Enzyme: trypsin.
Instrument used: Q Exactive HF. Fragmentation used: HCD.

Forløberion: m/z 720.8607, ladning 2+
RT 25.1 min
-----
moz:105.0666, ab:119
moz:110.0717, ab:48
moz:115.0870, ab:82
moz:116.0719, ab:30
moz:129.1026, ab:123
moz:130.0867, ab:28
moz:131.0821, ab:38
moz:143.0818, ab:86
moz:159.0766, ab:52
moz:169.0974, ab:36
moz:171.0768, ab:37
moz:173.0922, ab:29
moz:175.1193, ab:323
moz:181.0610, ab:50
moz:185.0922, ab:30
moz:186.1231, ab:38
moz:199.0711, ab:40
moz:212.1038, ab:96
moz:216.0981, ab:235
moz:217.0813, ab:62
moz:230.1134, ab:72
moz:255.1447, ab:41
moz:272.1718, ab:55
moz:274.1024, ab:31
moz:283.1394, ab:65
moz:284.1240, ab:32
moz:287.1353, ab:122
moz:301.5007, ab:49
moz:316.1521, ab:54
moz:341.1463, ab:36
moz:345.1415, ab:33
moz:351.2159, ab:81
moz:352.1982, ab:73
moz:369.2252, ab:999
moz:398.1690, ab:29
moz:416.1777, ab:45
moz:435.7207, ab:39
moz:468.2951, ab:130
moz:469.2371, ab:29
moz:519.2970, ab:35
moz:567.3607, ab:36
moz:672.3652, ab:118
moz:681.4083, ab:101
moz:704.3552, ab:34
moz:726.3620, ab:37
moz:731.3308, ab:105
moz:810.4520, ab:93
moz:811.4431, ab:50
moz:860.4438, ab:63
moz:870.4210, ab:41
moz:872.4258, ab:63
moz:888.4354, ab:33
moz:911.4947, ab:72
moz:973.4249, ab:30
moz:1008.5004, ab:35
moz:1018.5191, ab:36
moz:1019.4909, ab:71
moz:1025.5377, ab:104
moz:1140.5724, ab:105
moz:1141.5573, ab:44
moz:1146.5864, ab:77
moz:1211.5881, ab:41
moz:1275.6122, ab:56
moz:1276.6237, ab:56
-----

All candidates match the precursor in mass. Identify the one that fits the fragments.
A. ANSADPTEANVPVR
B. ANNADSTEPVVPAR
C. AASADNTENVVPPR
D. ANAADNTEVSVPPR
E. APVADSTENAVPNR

Candidate C. Looking at matched b and y ions, we get 1 for A, 1 for B, 14 for C, 5 for D and 2 for E.

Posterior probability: 0.99
Ions assigned: 175.1193 is y1+ +R, 272.1718 is y2+ +P, 369.2252 is y3+ +P, 468.2951 is y4+ +V, 567.3607 is y5+ +V, 681.4083 is y6+ +N, 810.4520 is y7+ +E, 911.4947 is y8+ +T, 1025.5377 is y9+ +N, 1140.5724 is y10+ +D, 143.0818 is b2+ +AA, 230.1134 is b3+ +S, 416.1777 is b5+ +AD, 973.4249 is b10+, 255.1447 is y2-NH3+, 351.2159 is y3-H2O+, 352.1982 is y3-NH3+, 212.1038 is b3-H2O+, 283.1394 is b4-H2O+, 398.1690 is b5-H2O+, 115.0870 is a2+, 131.0821 is int AS-CO, 159.0766 is int AS, 216.0981 is int NT, 274.1024 is int SAD, 345.1415 is int NTE